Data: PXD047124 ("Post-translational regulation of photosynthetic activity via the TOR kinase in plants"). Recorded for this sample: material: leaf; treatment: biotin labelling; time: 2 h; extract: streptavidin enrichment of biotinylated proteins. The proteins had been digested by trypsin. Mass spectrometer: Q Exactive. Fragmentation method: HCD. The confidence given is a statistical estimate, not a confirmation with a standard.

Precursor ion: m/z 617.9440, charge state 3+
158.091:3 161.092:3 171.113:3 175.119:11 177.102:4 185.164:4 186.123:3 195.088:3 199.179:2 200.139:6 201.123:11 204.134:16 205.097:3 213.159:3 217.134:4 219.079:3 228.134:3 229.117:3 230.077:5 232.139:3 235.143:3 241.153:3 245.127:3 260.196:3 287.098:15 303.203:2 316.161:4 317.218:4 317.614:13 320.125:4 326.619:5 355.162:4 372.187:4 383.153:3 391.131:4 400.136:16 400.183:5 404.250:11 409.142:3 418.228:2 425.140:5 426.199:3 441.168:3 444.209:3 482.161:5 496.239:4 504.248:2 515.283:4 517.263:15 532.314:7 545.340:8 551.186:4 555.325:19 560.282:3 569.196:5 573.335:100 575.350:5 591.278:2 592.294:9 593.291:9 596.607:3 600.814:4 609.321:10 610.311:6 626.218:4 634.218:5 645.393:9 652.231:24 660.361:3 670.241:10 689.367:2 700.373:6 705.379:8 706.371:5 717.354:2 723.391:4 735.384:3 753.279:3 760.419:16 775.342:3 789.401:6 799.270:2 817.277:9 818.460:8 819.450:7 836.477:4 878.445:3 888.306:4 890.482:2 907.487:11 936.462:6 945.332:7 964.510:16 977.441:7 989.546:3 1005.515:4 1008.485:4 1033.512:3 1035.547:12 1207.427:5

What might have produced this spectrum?
HGDN(deam)GSTM(ox)AGFDIQSIGK, probability 0.95

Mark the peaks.
b7-H2O (652.231) | y7 (760.419) | y9 (964.510) | b8-H2O++ (400.136) | y2 (204.134) | y10 (1035.547) | y8 (907.487) | y4 (404.250) | b7 (670.241) | y6 (645.393) | b8 (817.277) | y5 (532.314) | b10 (945.332) | b5 (482.161) | b4 (425.140) | b6 (569.196) | b7-H2O++ (326.619) | b12 (1207.427) | y5-NH3 (515.283) | y3 (317.218) | b6-H2O (551.186) | b9 (888.306) | int(TM(ox)A) (320.125) | b2 (195.088) | parent-CH4SO+++ (596.607) | int(DIQS) (444.209) | y2-H2O (186.123) | b8++ (409.142) | b8-CH4SO (753.279) | int(FDIQ) (504.248) | b8-H2O (799.270)

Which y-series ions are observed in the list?
y2, y3, y4, y5, y6, y7, y8, y9 and y10.

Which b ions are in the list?
b2, b4, b5, b6, b7, b8, b9, b10 and b12.

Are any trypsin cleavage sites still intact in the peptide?
Zero missed sites.

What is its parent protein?
Translocase of chloroplast 159, chloroplastic isoform X1 (LOC104230719, A0A1U7WTH0, Nicotiana sylvestris), residues 1293 to 1310 (other genes whose proteins hold it: 3).